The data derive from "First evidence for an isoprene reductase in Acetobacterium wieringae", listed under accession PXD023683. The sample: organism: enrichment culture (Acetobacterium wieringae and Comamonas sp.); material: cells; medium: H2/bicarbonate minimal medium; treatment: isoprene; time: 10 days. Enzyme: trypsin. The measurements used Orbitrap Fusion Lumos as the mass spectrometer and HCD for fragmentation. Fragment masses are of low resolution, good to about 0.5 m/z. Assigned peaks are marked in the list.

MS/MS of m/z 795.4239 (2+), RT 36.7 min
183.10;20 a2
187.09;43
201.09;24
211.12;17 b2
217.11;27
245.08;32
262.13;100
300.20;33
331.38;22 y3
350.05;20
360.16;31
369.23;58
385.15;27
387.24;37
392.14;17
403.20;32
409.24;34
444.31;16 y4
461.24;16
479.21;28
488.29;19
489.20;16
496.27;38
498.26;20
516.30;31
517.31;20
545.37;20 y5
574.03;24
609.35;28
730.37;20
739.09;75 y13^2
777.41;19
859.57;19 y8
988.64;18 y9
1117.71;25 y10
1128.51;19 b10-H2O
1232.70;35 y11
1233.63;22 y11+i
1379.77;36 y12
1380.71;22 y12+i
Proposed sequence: LPFDEENTVTIAIK (0.99)
PTMs: none; Error: -1.0 ppm; Explained intensity: 32%; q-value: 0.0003; Order not shown by the fragments: N7-V9, A12-K14